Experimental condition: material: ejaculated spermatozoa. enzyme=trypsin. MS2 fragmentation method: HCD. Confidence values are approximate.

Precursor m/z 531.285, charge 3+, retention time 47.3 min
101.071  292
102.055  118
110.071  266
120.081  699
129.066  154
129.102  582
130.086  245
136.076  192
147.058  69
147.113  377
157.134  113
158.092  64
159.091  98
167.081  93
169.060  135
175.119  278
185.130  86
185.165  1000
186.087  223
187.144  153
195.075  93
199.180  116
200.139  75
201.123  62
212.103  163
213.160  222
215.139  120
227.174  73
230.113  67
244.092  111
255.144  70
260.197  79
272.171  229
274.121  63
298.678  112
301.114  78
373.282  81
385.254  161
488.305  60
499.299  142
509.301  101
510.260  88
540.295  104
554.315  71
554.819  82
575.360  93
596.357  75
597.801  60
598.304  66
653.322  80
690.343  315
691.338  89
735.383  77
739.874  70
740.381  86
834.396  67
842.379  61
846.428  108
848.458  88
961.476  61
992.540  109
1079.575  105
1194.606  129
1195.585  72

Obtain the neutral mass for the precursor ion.
Take the m/z, subtract 1.00728, multiply what remains by 3, and you get 1590.833 Da.

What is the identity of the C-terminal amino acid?
Lysine, i.e. K.

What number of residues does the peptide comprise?
Length: 15 residues.

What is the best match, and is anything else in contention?
IVGQN(deam)SGTSMKDLLK [0.98]

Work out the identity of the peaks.
- a2, 185.165
- y1-H2O, 129.102
- y1, 147.113
- y13^2, 690.343
- Q immonium, 101.071
- y1-NH3, 130.086
- b2, 213.160
- y3^2, 187.144
- y11, 1194.606
- y9, 992.540
- y10, 1079.575
- y10^2, 540.295
- y14^2 M+1, 740.381
- y3, 373.282
- y12-NH3^2, 653.322
- y2, 260.197
- int(GQN(deam)), 301.114
- y14^2, 739.874
- y11^2 M+1, 598.304
- y11^2, 597.801
- y4, 488.305

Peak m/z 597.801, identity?
m/z 597.801 is due to y11^2, that is, the last 11 residues (NSGTSMKDLLK), charge 2+.

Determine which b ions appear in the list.
b2.

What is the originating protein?
Threonine synthase-like 1 (THNSL1, Q8IYQ7), residues 173 to 187.